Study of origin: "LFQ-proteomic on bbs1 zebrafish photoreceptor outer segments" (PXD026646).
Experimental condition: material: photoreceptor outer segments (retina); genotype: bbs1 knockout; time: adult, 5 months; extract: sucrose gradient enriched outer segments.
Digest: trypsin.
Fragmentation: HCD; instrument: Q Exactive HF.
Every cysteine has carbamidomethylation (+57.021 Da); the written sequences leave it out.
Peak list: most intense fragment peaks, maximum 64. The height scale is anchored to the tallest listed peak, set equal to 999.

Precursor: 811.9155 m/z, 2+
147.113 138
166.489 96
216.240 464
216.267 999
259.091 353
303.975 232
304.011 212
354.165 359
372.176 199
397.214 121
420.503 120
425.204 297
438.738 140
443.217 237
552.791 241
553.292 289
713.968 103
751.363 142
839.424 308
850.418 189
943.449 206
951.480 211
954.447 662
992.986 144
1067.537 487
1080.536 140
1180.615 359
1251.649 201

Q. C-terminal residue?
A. Lysine (K).

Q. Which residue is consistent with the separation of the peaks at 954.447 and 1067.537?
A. The gap amounts to 113.090; the matching residue is leucine or isoleucine (L/I) at residue mass 113.084.

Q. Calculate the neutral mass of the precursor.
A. In daltons, 1621.816, from (m/z − 1.00728) × 2.

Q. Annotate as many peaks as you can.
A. 147.113 is y1, 839.424 is y7, 954.447 is y8, 1067.537 is y9, 1180.615 is y10, 1251.649 is y11, 259.091 is b2, 372.176 is b3, 443.217 is b4, 354.165 is b3-H2O, 425.204 is b4-H2O

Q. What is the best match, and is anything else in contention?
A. EELALLDSQNTVYK
Probability: 99%
Not ruled out: n/a